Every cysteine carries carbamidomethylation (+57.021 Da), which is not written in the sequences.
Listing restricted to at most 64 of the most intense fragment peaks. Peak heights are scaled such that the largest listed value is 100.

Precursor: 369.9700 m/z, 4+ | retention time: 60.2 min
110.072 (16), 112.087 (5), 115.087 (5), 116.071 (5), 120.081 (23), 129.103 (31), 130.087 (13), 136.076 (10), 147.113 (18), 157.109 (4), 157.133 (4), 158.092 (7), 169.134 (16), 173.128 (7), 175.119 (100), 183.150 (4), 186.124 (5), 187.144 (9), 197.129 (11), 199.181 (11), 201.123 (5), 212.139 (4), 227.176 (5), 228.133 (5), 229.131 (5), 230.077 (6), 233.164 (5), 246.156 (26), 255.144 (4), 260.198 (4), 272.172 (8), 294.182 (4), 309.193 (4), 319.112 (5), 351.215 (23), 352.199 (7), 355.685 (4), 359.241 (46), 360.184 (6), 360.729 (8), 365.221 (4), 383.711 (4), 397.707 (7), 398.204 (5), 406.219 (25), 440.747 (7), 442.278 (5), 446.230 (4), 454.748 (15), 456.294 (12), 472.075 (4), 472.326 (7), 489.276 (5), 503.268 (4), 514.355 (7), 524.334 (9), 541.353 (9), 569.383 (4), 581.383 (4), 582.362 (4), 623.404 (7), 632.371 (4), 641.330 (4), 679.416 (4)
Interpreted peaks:
immonium R-NH3 112.09
y_1-H2O 157.11
y_1-NH3 158.09
y_1 175.12
y_2-NH3 229.13
b_2 230.08
y_2 246.16
y_3 359.24
b_7-NH3 2+ 397.71
b_7 2+ 406.22
b_8-NH3 2+ 446.23
b_8 2+ 454.75
y_4 472.33
b_9 2+ 503.27
y_5 569.38
Putative peptide: NDKDKPLPPLLAR
Posterior probability: 99%
Mods: none
Precursor error: +3.3 ppm
Share of listed intensity explained: 40%
Neutral mass: 1475.851 Da
Order not shown by the fragments: N1-D2, K3-L7

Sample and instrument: organism=Homo sapiens. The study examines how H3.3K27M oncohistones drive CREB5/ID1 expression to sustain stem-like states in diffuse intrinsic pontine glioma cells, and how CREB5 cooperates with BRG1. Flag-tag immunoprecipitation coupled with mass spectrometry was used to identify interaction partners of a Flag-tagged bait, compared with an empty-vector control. Sample details: material: anti-Flag immunoprecipitate from whole-cell lysate; extract: Flag affinity pull-down, SDS-PAGE gel bands. Protein digestion was performed with trypsin. Instrument: Q Exactive HF; fragmentation: HCD.